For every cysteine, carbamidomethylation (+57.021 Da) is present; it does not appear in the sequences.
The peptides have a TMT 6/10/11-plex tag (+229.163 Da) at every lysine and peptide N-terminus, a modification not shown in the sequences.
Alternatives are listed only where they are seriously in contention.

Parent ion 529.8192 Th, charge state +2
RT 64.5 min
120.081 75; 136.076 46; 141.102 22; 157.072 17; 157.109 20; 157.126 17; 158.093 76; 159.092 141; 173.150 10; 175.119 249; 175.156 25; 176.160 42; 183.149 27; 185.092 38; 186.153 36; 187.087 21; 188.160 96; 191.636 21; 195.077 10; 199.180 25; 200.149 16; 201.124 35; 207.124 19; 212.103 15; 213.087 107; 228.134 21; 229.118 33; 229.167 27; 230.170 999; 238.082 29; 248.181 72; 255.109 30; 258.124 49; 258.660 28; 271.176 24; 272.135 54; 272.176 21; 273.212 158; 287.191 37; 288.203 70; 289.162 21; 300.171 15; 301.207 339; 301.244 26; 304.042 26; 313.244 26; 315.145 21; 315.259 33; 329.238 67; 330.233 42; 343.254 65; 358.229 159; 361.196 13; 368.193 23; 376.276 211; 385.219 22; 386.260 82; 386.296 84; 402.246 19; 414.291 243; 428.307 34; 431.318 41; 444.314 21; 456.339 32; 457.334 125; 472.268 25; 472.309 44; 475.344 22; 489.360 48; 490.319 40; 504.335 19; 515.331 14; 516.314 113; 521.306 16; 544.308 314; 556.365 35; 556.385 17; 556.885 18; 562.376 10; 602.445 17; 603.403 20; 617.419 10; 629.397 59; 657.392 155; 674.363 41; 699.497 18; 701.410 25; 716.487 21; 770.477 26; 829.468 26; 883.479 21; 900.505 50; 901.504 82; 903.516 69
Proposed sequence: GAWILNR, 99%
Formula: C46[13C]4H80N13[15N]O11; Error: +0.3 ppm; Bonds covered: 6 of 6; Source protein: Flavin-containing monooxygenase 5 (Fmo5, P97872); Taxon: Mus musculus; Precursor neutral mass: 1057.624 Da; Order taken from the database: none
Annotated peaks: 157.109: y1-18, 158.093: y1-17, 159.092: W immonium, 175.119: y1, 230.170: cleaved tag, 272.135: y2-17, 287.191: b1, 289.162: y2, 330.233: a2, 358.229: b2, 385.219: y3-17, 402.246: y3, 515.331: y4, 516.314: a3, 521.306: precursor-17^2, 544.308: b3, 629.397: a4, 657.392: b4, 701.410: y5, 770.477: b5

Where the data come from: Sample origin: Mus musculus. Experimental condition: material: liver. Proteolysis was carried out with trypsin. These spectra were measured on Q Exactive HF.